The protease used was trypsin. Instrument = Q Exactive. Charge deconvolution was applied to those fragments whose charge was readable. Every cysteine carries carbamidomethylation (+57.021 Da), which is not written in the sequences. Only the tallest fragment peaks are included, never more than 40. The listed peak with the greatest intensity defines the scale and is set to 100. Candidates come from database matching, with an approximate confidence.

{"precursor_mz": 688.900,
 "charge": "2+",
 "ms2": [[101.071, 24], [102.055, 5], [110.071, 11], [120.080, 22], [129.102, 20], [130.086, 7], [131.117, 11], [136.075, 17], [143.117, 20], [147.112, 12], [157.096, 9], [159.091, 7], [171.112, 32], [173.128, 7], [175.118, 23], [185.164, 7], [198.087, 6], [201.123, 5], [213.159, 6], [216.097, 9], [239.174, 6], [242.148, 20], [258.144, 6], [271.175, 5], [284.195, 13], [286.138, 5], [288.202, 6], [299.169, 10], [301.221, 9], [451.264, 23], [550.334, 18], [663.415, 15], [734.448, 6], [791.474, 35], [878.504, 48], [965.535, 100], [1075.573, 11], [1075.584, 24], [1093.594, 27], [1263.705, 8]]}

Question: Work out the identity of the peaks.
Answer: 175.118 [y1]; 288.202 [y2]; 451.264 [y3]; 550.334 [y4]; 663.415 [y5]; 734.448 [y6]; 791.474 [y7]; 878.504 [y8]; 965.535 [y9]; 1093.594 [y10]; 1263.705 [y12]; 171.112 [b2]; 284.195 [b3]; 271.175 [y2-NH3]; 1075.584 [y10-H2O]; 143.117 [a2]; 185.164 [int LV-CO]; 198.087 [int QS-H2O]; 213.159 [int LV]; 216.097 [int QS]; 242.148 [int LQ]; 299.169 [int GLQ]; 101.071 [immonium Q]; 136.075 [immonium Y]

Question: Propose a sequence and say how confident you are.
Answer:
  IGLQSSGALVYLR - confident

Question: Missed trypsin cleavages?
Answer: Zero.